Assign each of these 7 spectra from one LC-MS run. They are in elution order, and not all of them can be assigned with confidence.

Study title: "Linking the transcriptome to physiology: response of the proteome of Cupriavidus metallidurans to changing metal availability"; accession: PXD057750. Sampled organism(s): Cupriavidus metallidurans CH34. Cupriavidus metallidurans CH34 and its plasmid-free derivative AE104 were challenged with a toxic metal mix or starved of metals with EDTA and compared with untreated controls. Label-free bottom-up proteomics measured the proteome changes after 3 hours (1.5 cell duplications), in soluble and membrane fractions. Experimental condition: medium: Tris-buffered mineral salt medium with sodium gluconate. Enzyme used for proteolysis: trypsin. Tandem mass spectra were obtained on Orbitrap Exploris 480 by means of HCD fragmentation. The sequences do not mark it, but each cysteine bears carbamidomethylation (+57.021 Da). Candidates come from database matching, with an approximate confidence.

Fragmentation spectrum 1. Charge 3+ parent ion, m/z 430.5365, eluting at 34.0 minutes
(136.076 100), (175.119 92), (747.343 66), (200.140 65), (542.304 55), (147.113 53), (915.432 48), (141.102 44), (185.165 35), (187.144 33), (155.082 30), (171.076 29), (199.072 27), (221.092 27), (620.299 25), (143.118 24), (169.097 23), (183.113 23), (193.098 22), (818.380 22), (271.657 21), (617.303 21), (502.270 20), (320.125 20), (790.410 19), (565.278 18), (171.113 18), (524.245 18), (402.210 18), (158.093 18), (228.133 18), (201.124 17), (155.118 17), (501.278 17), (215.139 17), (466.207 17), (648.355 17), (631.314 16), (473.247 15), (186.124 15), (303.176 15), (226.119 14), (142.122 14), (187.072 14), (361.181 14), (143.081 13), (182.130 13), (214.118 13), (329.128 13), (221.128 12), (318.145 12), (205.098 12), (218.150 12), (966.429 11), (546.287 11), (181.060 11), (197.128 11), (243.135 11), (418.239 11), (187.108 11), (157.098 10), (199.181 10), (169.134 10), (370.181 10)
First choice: not identified

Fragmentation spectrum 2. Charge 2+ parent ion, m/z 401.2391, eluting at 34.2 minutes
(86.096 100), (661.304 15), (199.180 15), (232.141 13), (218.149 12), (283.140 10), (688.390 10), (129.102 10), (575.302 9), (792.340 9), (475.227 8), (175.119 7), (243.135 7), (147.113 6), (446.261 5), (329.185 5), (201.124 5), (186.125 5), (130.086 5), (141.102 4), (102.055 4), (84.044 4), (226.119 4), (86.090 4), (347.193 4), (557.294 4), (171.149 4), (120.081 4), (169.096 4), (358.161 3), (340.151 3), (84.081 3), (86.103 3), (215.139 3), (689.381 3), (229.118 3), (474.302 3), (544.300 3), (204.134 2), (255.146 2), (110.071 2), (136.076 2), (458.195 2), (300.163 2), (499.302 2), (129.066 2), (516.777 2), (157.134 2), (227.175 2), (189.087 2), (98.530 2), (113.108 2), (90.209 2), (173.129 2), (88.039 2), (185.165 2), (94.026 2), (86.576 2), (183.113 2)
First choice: ILEVEAK - 0.98
Monoisotopic mass: 800.4644 Da
Peak identities:
- 84.044: imm E-H2O
- 84.081: imm K-NH3
- 86.096: imm L/I
- 102.055: imm E
- 129.102: y1-H2O
- 130.086: y1-NH3
- 147.113: y1
- 199.180: a2
- 201.124: y2-NH3
- 215.139: int(LE-CO)
- 218.149: y2
- 227.175: b2
- 229.118: int(EV)
- 243.135: int(LE)
- 329.185: y3-H2O
- 340.151: int(EVE-H2O)
- 347.193: y3
- 358.161: int(EVE)
- 446.261: y4
- 557.294: y5-H2O
- 575.302: y5
- 688.390: y6

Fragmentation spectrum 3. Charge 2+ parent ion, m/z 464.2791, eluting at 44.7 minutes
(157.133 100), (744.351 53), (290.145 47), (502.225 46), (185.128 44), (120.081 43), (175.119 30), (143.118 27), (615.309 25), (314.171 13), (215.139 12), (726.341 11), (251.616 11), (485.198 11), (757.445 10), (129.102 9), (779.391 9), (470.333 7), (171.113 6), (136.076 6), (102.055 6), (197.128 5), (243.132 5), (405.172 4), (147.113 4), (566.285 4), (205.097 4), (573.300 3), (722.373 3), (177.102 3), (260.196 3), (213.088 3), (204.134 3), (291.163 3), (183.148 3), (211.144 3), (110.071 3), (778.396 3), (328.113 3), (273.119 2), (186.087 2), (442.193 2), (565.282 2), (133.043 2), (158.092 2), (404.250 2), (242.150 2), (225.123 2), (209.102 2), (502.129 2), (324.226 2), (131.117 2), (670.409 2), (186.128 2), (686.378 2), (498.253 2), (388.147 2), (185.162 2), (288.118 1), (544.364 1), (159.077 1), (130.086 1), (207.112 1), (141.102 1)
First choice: AVSAEPILK - 0.60 or other - 0.40
Peak identities:
- 102.055: imm E
- 129.102: y1-H2O
- 130.086: y1-NH3
- 143.118: a2
- 147.113: y1
- 171.113: b2
- 260.196: y2
- 470.333: y4
- 670.409: y6
- 757.445: y7
Likely interfering peptide: AIELPDDR (2+), giving y1 175.119, b2 185.128, y2 290.145, b3 314.171, y3 405.172, y4 502.225, y5 615.309, y6 744.351

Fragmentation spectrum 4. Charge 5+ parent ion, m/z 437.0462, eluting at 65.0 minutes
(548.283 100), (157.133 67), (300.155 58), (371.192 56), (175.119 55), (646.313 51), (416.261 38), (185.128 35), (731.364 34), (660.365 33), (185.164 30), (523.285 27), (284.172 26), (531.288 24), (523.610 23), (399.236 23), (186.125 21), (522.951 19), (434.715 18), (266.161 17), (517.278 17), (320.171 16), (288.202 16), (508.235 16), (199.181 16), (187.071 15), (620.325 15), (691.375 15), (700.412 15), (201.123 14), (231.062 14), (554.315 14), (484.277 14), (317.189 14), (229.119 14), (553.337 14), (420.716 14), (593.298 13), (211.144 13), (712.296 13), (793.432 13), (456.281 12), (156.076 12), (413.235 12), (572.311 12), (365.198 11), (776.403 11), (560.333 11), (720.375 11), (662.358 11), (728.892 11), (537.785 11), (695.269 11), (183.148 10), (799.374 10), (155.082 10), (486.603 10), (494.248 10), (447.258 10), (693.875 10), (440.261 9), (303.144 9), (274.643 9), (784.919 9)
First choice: IAIDAIQAASRPHHFLGVHK - 0.90
Monoisotopic mass: 2180.1967 Da
Peak identities:
- 157.133: a2
- 185.128: b2
- 266.161: y2-H2O
- 284.172: y2
- 413.235: b4
- 440.261: y4
- 456.281: a5
- 484.277: b5
- 553.337: y5
- 700.412: y6
- 720.375: y13-NH3++
- 728.892: y13++

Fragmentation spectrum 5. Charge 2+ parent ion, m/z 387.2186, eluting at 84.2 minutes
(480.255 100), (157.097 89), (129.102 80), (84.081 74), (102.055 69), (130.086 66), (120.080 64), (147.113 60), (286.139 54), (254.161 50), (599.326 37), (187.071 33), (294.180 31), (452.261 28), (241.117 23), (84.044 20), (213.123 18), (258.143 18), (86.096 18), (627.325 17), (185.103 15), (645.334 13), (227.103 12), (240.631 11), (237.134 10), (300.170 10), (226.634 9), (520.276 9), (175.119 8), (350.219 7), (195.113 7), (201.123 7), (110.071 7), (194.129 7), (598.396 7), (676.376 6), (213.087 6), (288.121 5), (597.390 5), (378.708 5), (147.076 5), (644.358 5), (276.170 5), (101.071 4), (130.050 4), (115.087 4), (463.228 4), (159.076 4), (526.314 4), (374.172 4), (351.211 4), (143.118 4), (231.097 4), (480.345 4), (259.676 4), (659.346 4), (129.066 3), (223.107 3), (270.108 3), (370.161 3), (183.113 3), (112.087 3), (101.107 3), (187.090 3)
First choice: not identified

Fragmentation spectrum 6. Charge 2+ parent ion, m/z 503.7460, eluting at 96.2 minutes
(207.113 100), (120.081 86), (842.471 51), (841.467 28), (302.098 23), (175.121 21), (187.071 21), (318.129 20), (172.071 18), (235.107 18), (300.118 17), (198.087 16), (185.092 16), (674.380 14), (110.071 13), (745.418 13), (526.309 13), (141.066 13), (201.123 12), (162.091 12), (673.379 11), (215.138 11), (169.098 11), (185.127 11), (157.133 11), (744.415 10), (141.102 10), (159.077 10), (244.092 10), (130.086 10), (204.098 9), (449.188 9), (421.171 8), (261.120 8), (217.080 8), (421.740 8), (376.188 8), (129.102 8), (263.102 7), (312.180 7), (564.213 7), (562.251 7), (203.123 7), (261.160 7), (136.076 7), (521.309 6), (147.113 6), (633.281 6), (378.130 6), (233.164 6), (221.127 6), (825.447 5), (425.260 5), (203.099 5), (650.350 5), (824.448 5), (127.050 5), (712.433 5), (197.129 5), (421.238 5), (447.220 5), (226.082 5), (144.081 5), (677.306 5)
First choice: ADDFLAIGNA - 0.85 or other - 0.15
Monoisotopic mass: 1005.4767 Da
Peak identities:
- 120.081: imm F
- 159.077: a2
- 187.071: b2
- 204.098: y2
- 244.092: y3-NH3
- 261.120: y3
- 302.098: b3
- 376.188: int(DFL)
- 378.130: int(DDF)
- 447.220: int(DFLA)
- 562.251: b5
- 633.281: b6
Likely interfering peptide: SFTTDIPAFTLHR (3+), giving y1 175.121, b2 235.107, y3 425.260, y4 526.309, y5 673.379, y6 744.415, y7 841.467

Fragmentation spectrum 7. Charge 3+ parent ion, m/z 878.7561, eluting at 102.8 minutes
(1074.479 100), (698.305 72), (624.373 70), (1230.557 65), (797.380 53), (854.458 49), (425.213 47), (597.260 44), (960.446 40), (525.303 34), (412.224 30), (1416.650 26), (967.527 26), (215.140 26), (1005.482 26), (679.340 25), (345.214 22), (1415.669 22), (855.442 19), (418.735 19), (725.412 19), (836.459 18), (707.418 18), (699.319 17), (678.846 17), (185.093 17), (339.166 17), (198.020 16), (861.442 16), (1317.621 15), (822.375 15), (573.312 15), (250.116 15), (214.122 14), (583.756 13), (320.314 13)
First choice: none found